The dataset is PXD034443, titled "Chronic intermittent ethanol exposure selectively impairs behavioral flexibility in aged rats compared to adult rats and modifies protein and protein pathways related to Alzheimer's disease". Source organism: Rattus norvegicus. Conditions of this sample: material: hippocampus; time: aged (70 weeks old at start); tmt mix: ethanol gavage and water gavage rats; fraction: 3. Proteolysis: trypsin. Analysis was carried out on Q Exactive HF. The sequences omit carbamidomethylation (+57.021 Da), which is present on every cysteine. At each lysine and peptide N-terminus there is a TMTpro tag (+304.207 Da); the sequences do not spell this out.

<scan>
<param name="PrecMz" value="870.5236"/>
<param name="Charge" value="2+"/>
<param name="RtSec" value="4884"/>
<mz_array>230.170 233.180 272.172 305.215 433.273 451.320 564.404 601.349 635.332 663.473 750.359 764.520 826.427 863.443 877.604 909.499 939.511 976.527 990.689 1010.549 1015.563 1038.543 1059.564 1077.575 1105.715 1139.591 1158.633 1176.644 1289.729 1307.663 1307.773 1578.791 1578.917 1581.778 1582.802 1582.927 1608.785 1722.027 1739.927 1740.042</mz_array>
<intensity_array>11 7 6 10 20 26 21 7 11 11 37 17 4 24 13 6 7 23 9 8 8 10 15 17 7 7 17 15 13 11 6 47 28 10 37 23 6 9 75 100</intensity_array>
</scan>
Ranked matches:
#1 QSDDILTVLK | 0.99
Chemical formula: C65[13C]14H136N14[15N]4O24
Explained intensity: 56%
Protein: IQ motif containing GTPase activating protein 2 (Iqgap2, A0A8I6AM38)
Order not fixed by the main ion series: S2-D3
Ions assigned: prec+ = 1740.042; b4+ = 750.359; y1+ = 451.320; b5+ = 863.443; b6+ = 976.527; y2+ = 564.404; b1+ = 433.273; b7+ = 1077.575; y4+ = 764.520; b8-H2O+ = 1158.633; b7-H2O+ = 1059.564; b8+ = 1176.644; b9+ = 1289.729; y5+ = 877.604; b3+ = 635.332; y3+ = 663.473; cleaved tag = 305.215; y6+ = 990.689; y7+ = 1105.715; y9+ = 1307.773
Another precursor seems to contribute: QYETLAEMVVPR, 2+, precursor 870.47. Ions: y2+ = 272.172; y5+ = 601.349; b4+ = 826.427; b5+ = 939.511; b6+ = 1010.549; y9+ = 1015.563; b7+ = 1139.591; y11+ = 1307.663